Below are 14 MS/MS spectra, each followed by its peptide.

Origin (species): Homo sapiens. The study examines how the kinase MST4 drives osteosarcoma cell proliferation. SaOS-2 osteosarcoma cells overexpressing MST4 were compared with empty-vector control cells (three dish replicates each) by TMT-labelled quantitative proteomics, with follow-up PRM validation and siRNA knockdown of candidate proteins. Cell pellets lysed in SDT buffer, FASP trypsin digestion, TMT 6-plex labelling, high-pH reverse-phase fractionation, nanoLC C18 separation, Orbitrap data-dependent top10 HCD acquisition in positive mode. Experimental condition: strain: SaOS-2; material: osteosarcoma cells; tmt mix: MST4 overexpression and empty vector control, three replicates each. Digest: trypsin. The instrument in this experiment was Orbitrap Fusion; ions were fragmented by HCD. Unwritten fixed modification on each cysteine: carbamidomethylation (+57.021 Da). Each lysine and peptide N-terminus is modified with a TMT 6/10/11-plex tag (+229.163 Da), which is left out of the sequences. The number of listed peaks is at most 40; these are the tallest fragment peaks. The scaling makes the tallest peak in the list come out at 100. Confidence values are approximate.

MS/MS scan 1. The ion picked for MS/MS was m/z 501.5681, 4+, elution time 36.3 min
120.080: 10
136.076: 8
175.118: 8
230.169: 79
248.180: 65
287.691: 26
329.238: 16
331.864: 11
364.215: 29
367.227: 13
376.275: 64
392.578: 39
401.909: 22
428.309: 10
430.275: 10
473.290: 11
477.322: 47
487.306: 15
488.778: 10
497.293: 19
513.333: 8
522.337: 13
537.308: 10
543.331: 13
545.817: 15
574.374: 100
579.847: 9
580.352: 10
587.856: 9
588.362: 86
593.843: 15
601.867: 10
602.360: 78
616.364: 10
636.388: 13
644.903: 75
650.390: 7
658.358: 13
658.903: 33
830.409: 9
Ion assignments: 376.275 = y1 +K; 477.322 = y2 +T; 574.374 = y3 +P; 287.691 = y3++; 497.293 = b6++; 331.864 = b6+++; 545.817 = b7++ +P; 364.215 = b7+++; 602.360 = b8++ +L; 401.909 = b8+++; 658.903 = b9++ +I; 543.331 = b12+++ +IPT; 488.778 = b6-NH3++; 537.308 = b7-NH3++; 593.843 = b8-NH3++; 650.390 = b9-NH3++; 230.169 = intact tag
Possible sequences:
1. QRPRPEPLIIPTK | 99%
Calculated monoisotopic mass: 2002.2457 Da | Mass error: -1.2 ppm

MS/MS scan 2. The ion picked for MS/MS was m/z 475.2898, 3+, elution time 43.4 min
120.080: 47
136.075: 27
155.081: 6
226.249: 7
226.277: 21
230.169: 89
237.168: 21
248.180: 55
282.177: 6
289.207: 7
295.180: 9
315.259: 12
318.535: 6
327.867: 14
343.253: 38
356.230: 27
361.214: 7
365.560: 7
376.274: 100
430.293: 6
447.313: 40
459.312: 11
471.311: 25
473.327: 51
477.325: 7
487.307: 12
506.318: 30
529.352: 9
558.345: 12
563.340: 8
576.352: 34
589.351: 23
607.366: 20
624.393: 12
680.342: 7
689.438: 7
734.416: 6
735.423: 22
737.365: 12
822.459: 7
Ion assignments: 376.274 = y1 +K; 447.313 = y2 +A; 576.352 = y3 +E; 689.438 = y4 +L; 343.253 = b1 +L; 506.318 = b2 +Y; 607.366 = b3 +T; 735.423 = b4 +Q; 430.293 = y2-NH3; 558.345 = y3-H2O; 589.351 = b3-H2O; 315.259 = a1; 136.075 = Imm-Y; 230.169 = intact tag
Possible sequences:
1. LYTQLEAK | 99%
Calculated monoisotopic mass: 1422.8488 Da | Mass error: -0.9 ppm

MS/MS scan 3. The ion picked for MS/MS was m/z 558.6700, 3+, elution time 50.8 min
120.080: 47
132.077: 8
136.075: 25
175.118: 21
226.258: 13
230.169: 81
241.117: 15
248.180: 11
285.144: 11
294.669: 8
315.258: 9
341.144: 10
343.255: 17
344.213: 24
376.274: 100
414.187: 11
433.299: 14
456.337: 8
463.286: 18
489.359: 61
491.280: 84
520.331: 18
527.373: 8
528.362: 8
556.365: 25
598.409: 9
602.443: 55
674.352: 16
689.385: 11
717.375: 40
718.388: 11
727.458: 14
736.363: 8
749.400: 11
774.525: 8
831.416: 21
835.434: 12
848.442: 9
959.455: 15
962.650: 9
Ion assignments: 376.274 = y1 +K; 489.359 = y2 +I; 602.443 = y3 +L; 344.213 = b1 +N; 491.280 = b2 +F; 717.375 = b4 +PE; 831.416 = b5 +N; 463.286 = a2; 689.385 = a4; 341.144 = int(PEN); 120.080 = Imm-F; 230.169 = intact tag
Possible sequences:
1. NFPENQILIK | 99%
Calculated monoisotopic mass: 1672.9918 Da | Mass error: -2.2 ppm

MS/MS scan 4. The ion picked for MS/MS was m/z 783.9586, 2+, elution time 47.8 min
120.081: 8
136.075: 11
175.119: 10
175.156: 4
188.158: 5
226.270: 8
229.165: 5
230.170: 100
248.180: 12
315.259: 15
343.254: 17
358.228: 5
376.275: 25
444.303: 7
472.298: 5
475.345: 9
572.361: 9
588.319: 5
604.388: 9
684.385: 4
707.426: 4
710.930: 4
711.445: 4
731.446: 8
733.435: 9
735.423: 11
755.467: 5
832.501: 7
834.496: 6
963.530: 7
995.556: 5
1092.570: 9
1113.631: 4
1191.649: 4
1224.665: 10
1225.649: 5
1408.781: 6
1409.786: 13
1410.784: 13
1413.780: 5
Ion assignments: 376.275 = y1 +K; 475.345 = y2 +V; 604.388 = y3 +E; 733.435 = y4 +E; 832.501 = y5 +V; 995.556 = y6 +Y; 1224.665 = y8 +TQ; 343.254 = b1 +I; 444.303 = b2 +T; 572.361 = b3 +Q; 735.423 = b4 +Y; 834.496 = b5 +V; 963.530 = b6 +E; 1092.570 = b7 +E; 1191.649 = b8 +V; 315.259 = a1; 707.426 = a4; 136.075 = Imm-Y; 230.170 = intact tag
Possible sequences:
1. ITQYVEEVK | 99%
Calculated monoisotopic mass: 1565.9071 Da | Mass error: -2.8 ppm

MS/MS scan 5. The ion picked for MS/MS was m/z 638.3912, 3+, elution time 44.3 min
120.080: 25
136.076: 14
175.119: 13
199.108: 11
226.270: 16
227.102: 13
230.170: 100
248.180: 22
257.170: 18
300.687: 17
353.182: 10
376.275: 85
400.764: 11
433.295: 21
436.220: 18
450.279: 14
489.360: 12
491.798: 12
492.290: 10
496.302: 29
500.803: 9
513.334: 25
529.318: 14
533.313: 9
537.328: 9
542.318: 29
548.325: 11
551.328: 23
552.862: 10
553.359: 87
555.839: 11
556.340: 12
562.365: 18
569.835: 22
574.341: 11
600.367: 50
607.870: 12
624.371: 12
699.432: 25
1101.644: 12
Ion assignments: 376.275 = y1 +K; 513.334 = y2 +H; 257.170 = y2++; 600.367 = y3 +S; 300.687 = y3++; 699.432 = y4 +V; 450.279 = b6++; 500.803 = b7++ +T; 1101.644 = b8 +T; 551.328 = b8++; 607.870 = b9++ +L; 496.302 = y2-NH3; 491.798 = b7-H2O++; 492.290 = b7-NH3++; 542.318 = b8-H2O++; 230.170 = intact tag
Possible sequences:
1. RLESIATTLVSHK | 99%
Calculated monoisotopic mass: 1912.1511 Da | Mass error: +0.3 ppm

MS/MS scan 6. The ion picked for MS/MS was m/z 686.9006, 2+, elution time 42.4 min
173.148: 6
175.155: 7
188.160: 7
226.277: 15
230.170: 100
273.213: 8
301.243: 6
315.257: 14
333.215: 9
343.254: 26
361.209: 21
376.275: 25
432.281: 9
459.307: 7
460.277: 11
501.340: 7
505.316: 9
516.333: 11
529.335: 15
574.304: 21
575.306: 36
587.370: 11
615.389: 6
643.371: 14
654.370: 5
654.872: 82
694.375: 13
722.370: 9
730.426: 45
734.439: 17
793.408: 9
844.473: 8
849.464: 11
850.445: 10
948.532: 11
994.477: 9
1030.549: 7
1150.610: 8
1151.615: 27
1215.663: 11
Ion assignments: 376.275 = y1 +K; 505.316 = y2 +E; 730.426 = y4 +PQ; 844.473 = y5 +N; 1030.549 = y6 +W; 343.254 = b1 +L; 529.335 = b2 +W; 643.371 = b3 +N; 315.257 = a1; 501.340 = a2; 615.389 = a3; 230.170 = intact tag
Possible sequences:
1. LWNPQEK | 99%
Calculated monoisotopic mass: 1371.7916 Da | Mass error: -3.6 ppm

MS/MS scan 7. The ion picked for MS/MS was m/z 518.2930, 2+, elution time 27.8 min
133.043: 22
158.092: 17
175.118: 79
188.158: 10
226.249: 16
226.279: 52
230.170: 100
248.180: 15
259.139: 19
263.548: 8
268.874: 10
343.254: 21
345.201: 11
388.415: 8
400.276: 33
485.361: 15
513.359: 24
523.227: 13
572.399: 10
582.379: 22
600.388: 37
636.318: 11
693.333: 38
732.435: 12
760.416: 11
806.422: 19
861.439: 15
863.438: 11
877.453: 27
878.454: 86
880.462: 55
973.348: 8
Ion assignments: 175.118 = y1 +R; 523.227 = y4 +SCT; 636.318 = y5 +I; 693.333 = y6 +G; 343.254 = b1 +L; 400.276 = b2 +G; 513.359 = b3 +I; 600.388 = b4 +S; 760.416 = b5 +C; 158.092 = y1-NH3; 259.139 = y2-NH3; 582.379 = b4-H2O; 485.361 = a3; 572.399 = a4; 133.043 = Imm-C(cam); 230.170 = intact tag
Possible sequences:
1. LGISCTR | 99%
Calculated monoisotopic mass: 1034.5746 Da | Mass error: -3.0 ppm

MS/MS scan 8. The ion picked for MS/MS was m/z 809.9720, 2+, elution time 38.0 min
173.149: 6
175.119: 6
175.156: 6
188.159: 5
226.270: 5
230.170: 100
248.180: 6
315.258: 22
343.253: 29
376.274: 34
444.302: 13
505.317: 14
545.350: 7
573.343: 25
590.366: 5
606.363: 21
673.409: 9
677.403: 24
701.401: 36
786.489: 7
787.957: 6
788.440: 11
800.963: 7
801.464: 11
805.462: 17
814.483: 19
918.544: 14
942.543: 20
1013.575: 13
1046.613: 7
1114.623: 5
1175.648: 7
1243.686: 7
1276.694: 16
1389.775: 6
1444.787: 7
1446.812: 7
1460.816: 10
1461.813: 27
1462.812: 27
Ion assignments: 376.274 = y1 +K; 505.317 = y2 +E; 606.363 = y3 +T; 677.403 = y4 +A; 805.462 = y5 +Q; 918.544 = y6 +L; 1046.613 = y7 +Q; 1175.648 = y8 +E; 1276.694 = y9 +T; 343.253 = b1 +L; 444.302 = b2 +T; 573.343 = b3 +E; 701.401 = b4 +Q; 814.483 = b5 +L; 942.543 = b6 +Q; 1013.575 = b7 +A; 1114.623 = b8 +T; 1243.686 = b9 +E; 788.440 = y5-NH3; 315.258 = a1; 545.350 = a3; 673.409 = a4; 786.489 = a5; 800.963 = precursor-H2O++; 801.464 = precursor-NH3++; 230.170 = intact tag
Possible sequences:
1. LTEQLQATEK | 99%
Calculated monoisotopic mass: 1617.9343 Da | Mass error: -3.0 ppm

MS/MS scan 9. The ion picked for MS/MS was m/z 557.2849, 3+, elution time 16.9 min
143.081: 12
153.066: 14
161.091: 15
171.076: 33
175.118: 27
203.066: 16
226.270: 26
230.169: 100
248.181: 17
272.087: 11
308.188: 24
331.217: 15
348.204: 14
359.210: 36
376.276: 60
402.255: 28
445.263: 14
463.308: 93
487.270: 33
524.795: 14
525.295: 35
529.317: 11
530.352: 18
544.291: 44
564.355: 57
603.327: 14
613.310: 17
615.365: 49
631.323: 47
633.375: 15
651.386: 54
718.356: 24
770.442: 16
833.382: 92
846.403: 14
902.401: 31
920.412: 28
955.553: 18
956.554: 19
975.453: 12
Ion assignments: 175.118 = y1 +R; 846.403 = y8; 975.453 = y9 +E; 613.310 = y11++ +LH; 445.263 = b3 +ASG; 348.204 = b5++ +LH; 230.169 = intact tag
Possible sequences:
1. ASGLHEADQNAATR | 90%
Calculated monoisotopic mass: 1668.8383 Da | Mass error: -3.2 ppm

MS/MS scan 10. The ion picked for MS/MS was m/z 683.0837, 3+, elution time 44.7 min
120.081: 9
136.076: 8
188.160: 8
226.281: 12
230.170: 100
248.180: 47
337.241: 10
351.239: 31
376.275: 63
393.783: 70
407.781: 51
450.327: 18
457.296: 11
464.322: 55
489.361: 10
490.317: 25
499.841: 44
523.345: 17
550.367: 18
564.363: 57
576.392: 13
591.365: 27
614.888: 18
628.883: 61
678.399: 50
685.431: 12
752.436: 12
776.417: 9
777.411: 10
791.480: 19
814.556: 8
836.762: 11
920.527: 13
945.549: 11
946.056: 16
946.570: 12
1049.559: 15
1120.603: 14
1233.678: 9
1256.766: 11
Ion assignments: 376.275 = y1 +K; 490.317 = y2 +N; 591.365 = y3 +T; 678.399 = y4 +S; 791.480 = y5 +L; 920.527 = y6 +E; 1049.559 = y7 +E; 1120.603 = y8 +A; 1233.678 = y9 +L; 351.239 = b2++ +KN; 814.556 = b3 +I; 407.781 = b3++; 464.322 = b4++ +L; 499.841 = b5++ +A; 564.363 = b6++ +E; 1256.766 = b7 +E; 628.883 = b7++; 685.431 = b8++ +L; 230.170 = intact tag
Possible sequences:
1. KNILAEELSTNK | 99%
Calculated monoisotopic mass: 2046.2293 Da | Mass error: -0.0 ppm

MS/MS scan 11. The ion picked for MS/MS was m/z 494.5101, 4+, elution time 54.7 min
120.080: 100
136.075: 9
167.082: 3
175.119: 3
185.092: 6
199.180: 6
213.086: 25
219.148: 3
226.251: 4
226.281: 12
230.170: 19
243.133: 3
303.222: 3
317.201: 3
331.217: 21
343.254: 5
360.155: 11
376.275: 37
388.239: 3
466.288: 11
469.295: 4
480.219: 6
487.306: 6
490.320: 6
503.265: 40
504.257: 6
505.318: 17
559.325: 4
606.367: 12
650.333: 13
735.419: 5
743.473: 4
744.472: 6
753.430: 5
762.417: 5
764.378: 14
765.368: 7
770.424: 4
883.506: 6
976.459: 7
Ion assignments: 376.275 = y1 +K; 505.318 = y2 +E; 606.367 = y3 +T; 753.430 = y4 +F; 317.201 = b1 +S; 388.239 = b2 +A; 503.265 = b3 +D; 650.333 = b4 +F; 764.378 = b5 +N; 976.459 = b7 +PD; 487.306 = y2-H2O; 735.419 = y4-H2O; 185.092 = int(PD-CO); 213.086 = int(PD); 360.155 = int(PDF); 120.080 = Imm-F; 230.170 = intact tag
Possible sequences:
1. SADFNPDFVFTEK | 99%
Calculated monoisotopic mass: 1974.0140 Da | Mass error: -1.4 ppm

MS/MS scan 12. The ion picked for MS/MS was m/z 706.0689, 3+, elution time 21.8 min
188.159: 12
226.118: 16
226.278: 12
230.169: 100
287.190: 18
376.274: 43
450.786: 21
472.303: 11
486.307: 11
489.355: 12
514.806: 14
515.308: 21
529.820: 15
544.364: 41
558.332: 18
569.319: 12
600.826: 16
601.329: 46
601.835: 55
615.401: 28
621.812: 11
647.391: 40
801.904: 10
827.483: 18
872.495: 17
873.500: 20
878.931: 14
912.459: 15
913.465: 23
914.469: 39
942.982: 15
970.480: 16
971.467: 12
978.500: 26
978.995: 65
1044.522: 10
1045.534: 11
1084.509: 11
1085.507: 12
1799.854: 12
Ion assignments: 376.274 = y1 +K; 544.364 = y3 +PA; 615.401 = y4 +A; 827.483 = y6 +PD; 450.786 = b5++; 486.307 = b6++ +A; 529.820 = b7++ +S; 558.332 = b8++ +G; 230.169 = intact tag
Possible sequences:
1. KGAANASGSSPDAPAK | 99%
Calculated monoisotopic mass: 2115.1893 Da | Mass error: -2.1 ppm

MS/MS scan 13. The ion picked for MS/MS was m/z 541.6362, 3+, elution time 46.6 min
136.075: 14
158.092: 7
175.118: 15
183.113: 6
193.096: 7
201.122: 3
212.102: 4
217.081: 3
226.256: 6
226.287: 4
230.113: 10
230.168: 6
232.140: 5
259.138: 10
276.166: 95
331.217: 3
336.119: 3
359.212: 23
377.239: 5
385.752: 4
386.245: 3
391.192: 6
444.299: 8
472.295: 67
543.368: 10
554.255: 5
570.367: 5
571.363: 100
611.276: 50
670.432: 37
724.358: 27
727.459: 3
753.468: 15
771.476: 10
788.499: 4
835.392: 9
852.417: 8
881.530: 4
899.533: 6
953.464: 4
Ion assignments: 175.118 = y1 +R; 276.166 = y2 +T; 391.192 = y3 +D; 554.255 = y4 +Y; 611.276 = y5 +G; 724.358 = y6 +L; 852.417 = y7 +Q; 953.464 = y8 +T; 359.212 = b1 +E; 472.295 = b2 +L; 571.363 = b3 +V; 670.432 = b4 +V; 771.476 = b5 +T; 899.533 = b6 +Q; 158.092 = y1-NH3; 259.138 = y2-NH3; 835.392 = y7-NH3; 753.468 = b5-H2O; 881.530 = b6-H2O; 331.217 = a1; 444.299 = a2; 543.368 = a3; 183.113 = int(VT-H2O); 201.122 = int(VT); 212.102 = int(TQ-H2O); 217.081 = int(DT); 230.113 = int(TQ); 336.119 = int(GYD); 136.075 = Imm-Y; 230.168 = intact tag
Possible sequences:
1. ELVVTQLGYDTR | 99%
Calculated monoisotopic mass: 1621.8878 Da | Mass error: -0.6 ppm

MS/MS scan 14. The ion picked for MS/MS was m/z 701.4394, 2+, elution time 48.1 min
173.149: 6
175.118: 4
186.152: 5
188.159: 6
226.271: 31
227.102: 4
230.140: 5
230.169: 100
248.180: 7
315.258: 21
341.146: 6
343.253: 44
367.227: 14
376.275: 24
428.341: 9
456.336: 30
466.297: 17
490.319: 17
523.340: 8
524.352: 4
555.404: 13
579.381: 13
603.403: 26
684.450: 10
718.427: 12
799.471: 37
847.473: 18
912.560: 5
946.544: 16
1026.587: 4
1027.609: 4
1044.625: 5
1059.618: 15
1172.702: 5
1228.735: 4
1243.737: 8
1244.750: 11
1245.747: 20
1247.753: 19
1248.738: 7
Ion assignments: 376.275 = y1 +K; 490.319 = y2 +N; 603.403 = y3 +I; 718.427 = y4 +D; 847.473 = y5 +E; 946.544 = y6 +V; 1059.618 = y7 +L; 343.253 = b1 +L; 456.336 = b2 +L; 555.404 = b3 +V; 684.450 = b4 +E; 799.471 = b5 +D; 912.560 = b6 +I; 1026.587 = b7 +N; 315.258 = a1; 428.341 = a2; 230.169 = intact tag
Possible sequences:
1. LLVEDINK | 99%
Calculated monoisotopic mass: 1400.8645 Da | Mass error: -0.2 ppm